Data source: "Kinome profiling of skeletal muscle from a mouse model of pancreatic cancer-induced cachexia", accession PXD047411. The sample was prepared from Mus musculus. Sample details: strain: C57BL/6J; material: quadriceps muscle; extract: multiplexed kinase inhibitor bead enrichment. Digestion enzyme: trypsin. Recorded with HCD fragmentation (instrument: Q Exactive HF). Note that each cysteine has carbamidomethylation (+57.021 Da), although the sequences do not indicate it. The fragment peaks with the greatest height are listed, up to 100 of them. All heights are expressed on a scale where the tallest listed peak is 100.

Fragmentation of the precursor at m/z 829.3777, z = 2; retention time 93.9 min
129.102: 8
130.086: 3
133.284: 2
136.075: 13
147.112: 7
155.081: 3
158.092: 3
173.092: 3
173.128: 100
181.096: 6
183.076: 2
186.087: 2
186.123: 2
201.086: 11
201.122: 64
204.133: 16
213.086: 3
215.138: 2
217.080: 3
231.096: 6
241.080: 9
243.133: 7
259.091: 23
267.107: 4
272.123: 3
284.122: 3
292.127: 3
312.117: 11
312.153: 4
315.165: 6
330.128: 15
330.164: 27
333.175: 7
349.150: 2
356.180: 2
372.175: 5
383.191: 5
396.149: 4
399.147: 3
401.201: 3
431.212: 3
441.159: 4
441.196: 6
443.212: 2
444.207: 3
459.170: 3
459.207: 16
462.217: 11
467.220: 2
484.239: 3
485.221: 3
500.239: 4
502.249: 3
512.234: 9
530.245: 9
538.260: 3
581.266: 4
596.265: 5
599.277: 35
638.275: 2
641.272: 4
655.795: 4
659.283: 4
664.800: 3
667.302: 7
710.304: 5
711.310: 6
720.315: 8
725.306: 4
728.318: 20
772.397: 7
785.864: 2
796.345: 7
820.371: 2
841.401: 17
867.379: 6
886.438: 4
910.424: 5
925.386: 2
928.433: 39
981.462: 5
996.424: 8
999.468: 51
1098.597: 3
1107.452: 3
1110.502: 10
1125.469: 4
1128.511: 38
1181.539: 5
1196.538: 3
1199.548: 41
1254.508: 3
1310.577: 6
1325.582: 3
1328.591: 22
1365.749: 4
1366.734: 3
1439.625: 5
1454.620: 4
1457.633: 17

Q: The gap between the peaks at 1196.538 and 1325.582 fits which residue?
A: Taking the difference yields 129.044, in agreement with glutamate (E), residue mass 129.043.

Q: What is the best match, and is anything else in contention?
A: SLEEAEASLEHEEGK 99%

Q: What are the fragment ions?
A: y_1-18 (129.102); y_1-17 (130.086); y_1 (147.112); internal-EA-28 (173.092); a_2 (173.128); internal-EA-18 (183.076); y_2-18 (186.123); internal-EA (201.086); b_2 (201.122); y_2 (204.133); internal-LE-28 (215.138); internal-EE-28 (231.096); internal-EE-18 (241.080); internal-LE (243.133); internal-EE (259.091); internal-EH (267.107); internal-AEA (272.123); internal-EEA-18 (312.117); b_3-18 (312.153); y_3-18 (315.165); internal-EEA (330.128); b_3 (330.164); y_3 (333.175); internal-LEE (372.175); internal-EHE (396.149); internal-EASL (401.201); a_4 (431.212); b_4-18 (441.196); internal-LEEA (443.212); y_4-18 (444.207); internal-EEAE (459.170); b_4 (459.207); y_4 (462.217); internal-SLEH (467.220); y_9^2 (500.239); a_5 (502.249); b_5-18 (512.234); b_5 (530.245); y_5-18 (581.266); y_5 (599.277); b_6-18 (641.272); y_12-18^2 (655.795); b_6 (659.283); y_12^2 (664.800); y_6-18 (710.304); y_13-18^2 (720.315); y_6 (728.318); y_14^2 (785.864); p-18^2 (820.371); y_7 (841.401); y_8-18 (910.424); y_8 (928.433); y_9-18 (981.462); y_9 (999.468); y_10-18 (1110.502); y_10 (1128.511); y_11-18 (1181.539); b_11 (1196.538); y_11 (1199.548); y_12-18 (1310.577); b_12 (1325.582); y_12 (1328.591); y_13-18 (1439.625); b_13 (1454.620); y_13 (1457.633)